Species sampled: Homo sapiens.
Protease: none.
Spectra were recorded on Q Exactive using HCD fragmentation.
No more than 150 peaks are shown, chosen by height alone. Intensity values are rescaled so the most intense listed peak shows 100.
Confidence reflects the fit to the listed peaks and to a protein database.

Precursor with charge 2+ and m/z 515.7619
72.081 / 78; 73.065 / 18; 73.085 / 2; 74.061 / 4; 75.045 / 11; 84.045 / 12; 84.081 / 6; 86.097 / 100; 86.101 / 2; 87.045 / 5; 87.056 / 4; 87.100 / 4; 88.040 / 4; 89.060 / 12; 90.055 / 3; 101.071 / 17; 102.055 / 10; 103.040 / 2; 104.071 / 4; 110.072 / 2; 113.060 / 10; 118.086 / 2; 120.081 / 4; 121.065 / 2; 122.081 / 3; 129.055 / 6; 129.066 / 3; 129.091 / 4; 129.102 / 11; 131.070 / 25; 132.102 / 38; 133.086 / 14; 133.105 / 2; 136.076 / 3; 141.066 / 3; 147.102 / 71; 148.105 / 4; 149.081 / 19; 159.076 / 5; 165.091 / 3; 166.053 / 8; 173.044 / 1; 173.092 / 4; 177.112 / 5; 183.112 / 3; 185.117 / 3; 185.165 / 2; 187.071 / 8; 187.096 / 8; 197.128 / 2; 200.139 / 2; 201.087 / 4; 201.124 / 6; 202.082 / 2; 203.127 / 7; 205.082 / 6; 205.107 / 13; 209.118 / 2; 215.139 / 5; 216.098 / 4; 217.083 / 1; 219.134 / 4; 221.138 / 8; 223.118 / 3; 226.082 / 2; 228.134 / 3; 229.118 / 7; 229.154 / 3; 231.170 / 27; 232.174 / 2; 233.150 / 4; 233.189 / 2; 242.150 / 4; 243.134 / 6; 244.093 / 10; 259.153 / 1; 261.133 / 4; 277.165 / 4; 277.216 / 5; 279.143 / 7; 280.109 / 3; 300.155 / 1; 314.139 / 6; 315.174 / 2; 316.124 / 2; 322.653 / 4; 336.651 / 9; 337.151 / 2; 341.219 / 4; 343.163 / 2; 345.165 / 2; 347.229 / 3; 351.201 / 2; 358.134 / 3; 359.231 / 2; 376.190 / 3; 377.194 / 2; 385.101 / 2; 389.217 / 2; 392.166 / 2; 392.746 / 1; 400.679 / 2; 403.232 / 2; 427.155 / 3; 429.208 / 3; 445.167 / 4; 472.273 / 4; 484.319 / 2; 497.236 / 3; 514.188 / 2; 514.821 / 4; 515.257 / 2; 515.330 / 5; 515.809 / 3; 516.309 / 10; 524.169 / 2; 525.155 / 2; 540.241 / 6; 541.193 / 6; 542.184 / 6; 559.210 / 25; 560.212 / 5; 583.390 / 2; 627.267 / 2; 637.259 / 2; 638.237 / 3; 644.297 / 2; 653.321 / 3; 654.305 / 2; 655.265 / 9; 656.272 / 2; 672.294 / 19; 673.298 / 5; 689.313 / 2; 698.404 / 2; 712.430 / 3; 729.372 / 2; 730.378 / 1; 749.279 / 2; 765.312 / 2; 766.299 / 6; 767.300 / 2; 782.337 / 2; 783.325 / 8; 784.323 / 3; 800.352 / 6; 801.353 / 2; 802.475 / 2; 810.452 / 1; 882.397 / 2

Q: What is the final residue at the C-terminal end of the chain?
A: That is leucine or isoleucine (L/I).

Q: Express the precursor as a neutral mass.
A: That works out to 1029.509 Da: (m/z − 1.00728) × 2.

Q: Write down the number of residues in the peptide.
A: Peptide length = 9 residues.

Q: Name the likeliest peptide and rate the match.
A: NENSNIQVL (firm, 99%)

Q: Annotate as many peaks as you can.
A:
  86.097 immonium L/I
  72.081 immonium V
  132.102 y1
  231.170 y2
  559.210 b5
  672.294 b6
  101.071 immonium Q
  84.045 immonium E-H2O
  102.055 immonium E
  244.093 b2
  655.265 b6-NH3
  783.325 b7-NH3
  800.352 b7
  542.184 b5-NH3
  673.298 b6 13C
  560.212 b5 13C
  242.150 IQ internal
  87.056 a1
  341.219 y3-H2O
  445.167 b4
  216.098 a2
  228.134 NI internal
  427.155 b4-H2O
  429.208 NSNI internal
  358.134 b3
  784.323 b7-NH3 13C
  226.082 b2-H2O
  202.082 NS internal
  200.139 NI-CO internal
  232.174 y2 13C
  73.085 immonium V 13C
  644.297 a6
  801.353 b7 13C
  316.124 NSN internal
  882.397 b8-NH3
  782.337 b7-H2O
  133.105 y1 13C
  656.272 b6-NH3 13C
  359.231 y3

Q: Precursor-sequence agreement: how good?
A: Calculated m/z: 515.7618; error: +0.2 ppm.

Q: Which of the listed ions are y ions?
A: y1, y2 and y3.

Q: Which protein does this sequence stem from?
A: Pre-mRNA 3'-end-processing factor FIP1 (FIP1L1, Q6UN15), residues 333 to 341.